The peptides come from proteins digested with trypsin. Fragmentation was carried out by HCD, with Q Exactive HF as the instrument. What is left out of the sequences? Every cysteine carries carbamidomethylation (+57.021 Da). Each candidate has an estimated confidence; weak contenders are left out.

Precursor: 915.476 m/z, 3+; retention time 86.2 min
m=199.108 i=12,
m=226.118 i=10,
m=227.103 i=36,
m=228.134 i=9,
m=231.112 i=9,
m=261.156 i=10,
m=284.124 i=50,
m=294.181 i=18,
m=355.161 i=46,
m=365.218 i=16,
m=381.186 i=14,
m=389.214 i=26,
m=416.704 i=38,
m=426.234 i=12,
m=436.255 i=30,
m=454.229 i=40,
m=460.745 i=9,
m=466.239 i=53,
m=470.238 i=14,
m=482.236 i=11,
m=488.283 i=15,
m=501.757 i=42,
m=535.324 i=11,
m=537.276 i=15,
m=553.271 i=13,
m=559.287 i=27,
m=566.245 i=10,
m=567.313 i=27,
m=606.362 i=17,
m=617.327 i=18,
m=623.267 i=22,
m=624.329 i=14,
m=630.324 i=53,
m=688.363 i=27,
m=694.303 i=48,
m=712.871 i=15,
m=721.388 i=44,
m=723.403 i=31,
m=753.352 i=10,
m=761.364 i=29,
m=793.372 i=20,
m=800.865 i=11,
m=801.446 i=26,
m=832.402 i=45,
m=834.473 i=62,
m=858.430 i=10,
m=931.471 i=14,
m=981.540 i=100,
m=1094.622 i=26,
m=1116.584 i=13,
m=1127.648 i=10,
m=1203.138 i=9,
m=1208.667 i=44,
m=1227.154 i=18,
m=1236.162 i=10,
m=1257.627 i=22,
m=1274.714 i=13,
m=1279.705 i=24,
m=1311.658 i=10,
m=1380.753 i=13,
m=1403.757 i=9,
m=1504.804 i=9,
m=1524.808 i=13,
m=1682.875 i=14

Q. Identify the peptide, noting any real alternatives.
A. (-17.03)-QEVPEGAVLGVGTGSTANLFIDAVAAFK
Certainty: 99%
Close rivals: none close

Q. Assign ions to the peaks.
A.
228.134	int. GAV
284.124	int. PEG
294.181	y2
355.161	int. PEGA
365.218	y3
436.255	y4
454.229	int. PEGAV
488.283	int. NLFI
535.324	y5
566.245	b5
567.313	int. PEGAVL
606.362	y6
623.267	b6
694.303	b7
721.388	y7
793.372	b8
834.473	y8
981.540	y9
1094.622	y10
1203.138	y25²⁺
1208.667	y11
1279.705	y12
1380.753	y13
1524.808	y15
1682.875	y17

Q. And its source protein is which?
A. Ribose-5-phosphate isomerase A (rpiA, Q0K980), residues 20 to 47.

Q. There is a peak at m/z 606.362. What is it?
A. That's y6 at m/z 606.362, in other words the last 6 residues (AVAAFK), charge 1+.

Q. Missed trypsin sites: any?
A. No.